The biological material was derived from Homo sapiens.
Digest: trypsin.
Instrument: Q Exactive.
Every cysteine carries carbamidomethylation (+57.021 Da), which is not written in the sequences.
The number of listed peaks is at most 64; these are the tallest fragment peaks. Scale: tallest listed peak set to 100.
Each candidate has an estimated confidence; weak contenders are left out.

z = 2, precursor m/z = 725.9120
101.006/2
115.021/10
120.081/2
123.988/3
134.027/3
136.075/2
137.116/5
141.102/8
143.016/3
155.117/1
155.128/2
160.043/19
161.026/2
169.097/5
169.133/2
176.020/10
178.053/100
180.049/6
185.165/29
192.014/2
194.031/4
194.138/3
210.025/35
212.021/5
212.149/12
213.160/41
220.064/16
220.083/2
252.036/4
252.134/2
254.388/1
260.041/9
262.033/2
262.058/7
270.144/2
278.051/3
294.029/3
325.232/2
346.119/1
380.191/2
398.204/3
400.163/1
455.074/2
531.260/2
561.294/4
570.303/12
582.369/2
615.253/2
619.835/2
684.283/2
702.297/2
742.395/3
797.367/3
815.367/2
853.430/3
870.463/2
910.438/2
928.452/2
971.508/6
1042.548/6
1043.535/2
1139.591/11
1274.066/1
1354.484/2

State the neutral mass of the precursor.
With 1.00728 as the proton mass, (m/z − 1.00728) × 2 = 1449.809 Da.

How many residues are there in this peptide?
Number of residues: 14.

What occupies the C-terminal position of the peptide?
Lysine (K).

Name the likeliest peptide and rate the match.
1. LVVPATQCGSLIGK[+8.0142], very high

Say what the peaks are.
b2 213.16, a2 185.17, y2 212.15, y11²⁺ 570.30, y11 1139.59, y9 971.51, y10 1042.55, y1-H2O 137.12, y11-H2O²⁺ 561.29, y2-H2O 194.14, y7 742.40, int PATQ 398.20, y8-NH3 853.43, y3 325.23, y1 155.13, y6 582.37, int PAT 270.14, int PAT-H2O 252.13, y12²⁺ 619.84, int PATQCG 615.25, y8 870.46, int QCG 346.12